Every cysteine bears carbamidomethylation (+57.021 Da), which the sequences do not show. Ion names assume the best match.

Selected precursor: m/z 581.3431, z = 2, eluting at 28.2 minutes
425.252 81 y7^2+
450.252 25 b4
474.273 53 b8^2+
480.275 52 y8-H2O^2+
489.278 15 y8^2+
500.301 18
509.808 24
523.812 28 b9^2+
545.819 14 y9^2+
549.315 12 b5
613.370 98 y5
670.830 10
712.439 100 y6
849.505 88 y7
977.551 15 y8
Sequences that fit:
* ALQHVLERVP 0.99
Formula: C52H88N16O14 | Explained intensity: 92% | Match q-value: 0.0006 | Order not shown by the fragments: L6-R8

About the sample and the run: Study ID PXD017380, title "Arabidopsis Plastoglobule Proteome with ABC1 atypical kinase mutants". Material from Arabidopsis thaliana was analysed. Sample conditions: strain: Col-0; time: 2.5 weeks growth; medium: soil, 16 hour photoperiod. Proteolysis: trypsin. MS instrument: Q Exactive.